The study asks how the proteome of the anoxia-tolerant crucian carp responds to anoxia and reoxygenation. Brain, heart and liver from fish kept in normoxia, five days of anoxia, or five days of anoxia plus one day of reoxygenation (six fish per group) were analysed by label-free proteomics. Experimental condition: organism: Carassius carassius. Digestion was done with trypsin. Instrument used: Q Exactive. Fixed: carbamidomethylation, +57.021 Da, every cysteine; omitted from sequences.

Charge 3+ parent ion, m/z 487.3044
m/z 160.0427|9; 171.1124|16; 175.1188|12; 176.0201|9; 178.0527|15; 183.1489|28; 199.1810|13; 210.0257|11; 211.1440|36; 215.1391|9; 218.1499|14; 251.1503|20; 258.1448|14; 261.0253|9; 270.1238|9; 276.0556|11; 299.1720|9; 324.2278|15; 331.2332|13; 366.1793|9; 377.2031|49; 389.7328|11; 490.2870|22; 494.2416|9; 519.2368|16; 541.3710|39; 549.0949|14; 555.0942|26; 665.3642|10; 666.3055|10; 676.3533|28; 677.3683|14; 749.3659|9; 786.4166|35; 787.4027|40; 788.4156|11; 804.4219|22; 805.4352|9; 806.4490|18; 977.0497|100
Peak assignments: y2 218.1499; y3 331.2332; y5 541.3710; b2 251.1503; b3 366.1793; b7 806.4490
Top candidate: LHDKVNVIPLIAK
Assignment confidence: high
PTMs: none
Explained intensity: 14%
Cleavages seen: 6 of 12
Order not shown by the fragments: L1-H2, K4-V7, P9-L10, A12-K13